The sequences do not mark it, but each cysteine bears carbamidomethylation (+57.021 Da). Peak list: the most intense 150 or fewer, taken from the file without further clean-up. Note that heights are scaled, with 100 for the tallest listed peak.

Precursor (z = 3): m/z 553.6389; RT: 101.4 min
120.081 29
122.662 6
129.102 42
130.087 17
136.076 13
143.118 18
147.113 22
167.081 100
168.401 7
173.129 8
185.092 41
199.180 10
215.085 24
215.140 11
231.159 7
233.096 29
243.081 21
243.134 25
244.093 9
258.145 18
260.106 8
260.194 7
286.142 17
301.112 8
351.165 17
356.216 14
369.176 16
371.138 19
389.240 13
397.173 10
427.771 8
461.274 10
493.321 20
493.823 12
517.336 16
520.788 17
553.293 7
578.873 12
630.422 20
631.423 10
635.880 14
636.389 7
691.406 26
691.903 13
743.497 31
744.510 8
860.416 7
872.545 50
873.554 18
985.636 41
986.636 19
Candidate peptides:
  EMQDGILELIKLEK, probability 99%
Theoretical neutral mass: 1657.8961 Da
Backbone bonds with an ion: 8 of 13
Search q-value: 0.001
Neutral mass: 1657.895 Da
Residues whose order the peaks leave open: E1-Q3, D4-I6, L12-E13
Identified fragments: 147.113 y1, 389.240 y3, 517.336 y4, 630.422 y5, 743.497 y6, 872.545 y7, 985.636 y8, 493.321 y8(2+), 635.880 y11(2+), 129.102 y1-18, 130.087 y1-17, 258.145 y2-18, 427.771 y7-18(2+), 691.406 y12-17(2+), 243.081 b2-18, 371.138 b3-18, 233.096 a2, 215.140 internal LE-28, 243.134 internal LE, 244.093 internal QD, 260.106 internal MQ, 286.142 internal DGI, 356.216 internal ILE, 493.823 y8(2+) iso1, 631.423 y5 iso1, 691.903 y12-17(2+) iso1, 873.554 y7 iso1, 986.636 y8 iso1

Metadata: Proteolytic enzyme: trypsin. These spectra were measured on Q Exactive HF.